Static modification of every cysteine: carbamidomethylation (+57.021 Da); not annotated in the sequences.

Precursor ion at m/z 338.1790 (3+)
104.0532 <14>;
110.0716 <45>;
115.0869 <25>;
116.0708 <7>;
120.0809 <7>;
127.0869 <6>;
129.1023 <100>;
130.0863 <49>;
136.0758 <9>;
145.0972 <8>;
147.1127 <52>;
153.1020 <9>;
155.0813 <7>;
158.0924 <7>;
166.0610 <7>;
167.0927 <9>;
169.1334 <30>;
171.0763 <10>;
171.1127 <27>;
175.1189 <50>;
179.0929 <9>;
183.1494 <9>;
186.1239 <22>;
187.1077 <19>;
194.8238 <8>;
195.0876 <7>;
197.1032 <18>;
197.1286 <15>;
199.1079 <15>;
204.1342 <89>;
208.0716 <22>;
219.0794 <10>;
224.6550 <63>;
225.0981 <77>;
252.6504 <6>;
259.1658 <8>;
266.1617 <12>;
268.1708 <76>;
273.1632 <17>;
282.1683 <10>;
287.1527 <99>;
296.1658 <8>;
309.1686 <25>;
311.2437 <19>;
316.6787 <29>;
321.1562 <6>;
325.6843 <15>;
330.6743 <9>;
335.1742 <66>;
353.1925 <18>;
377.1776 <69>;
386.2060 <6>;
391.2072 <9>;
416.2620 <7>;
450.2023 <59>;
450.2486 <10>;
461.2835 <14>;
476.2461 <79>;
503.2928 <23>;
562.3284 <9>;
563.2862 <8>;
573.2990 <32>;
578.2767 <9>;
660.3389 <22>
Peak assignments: 147.1127 is y1 +K, 204.1342 is y2 +G, 335.1742 is y3 +M, 450.2023 is y4 +N(+0.98), 563.2862 is y5 +L, 660.3389 is y6 +P, 330.6743 is y6++, 309.1686 is y8+++ +HK, 225.0981 is b2 +SH, 353.1925 is b3 +K, 450.2486 is b4 +P, 282.1683 is b5++ +L, 129.1023 is y1-H2O, 130.0863 is y1-NH3, 186.1239 is y2-H2O, 187.1077 is y2-NH3, 386.2060 is y7-NH3++, 273.1632 is b5-H2O++, 197.1032 is a2, 104.0532 is immonium M, 110.0716 is immonium H
Peptide matches:
  SHKPLN(+0.98)MGK: 0.99
Formula: C43H73N13O13S
Precursor error: -2.0 ppm
Cleavages seen: 8 of 8
Order taken from the database: none

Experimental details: This one is from Homo sapiens. Sample details: material: blood plasma; clinical group: obesity; extract: undepleted plasma digest. Proteolysis: trypsin. The method of fragmentation was HCD.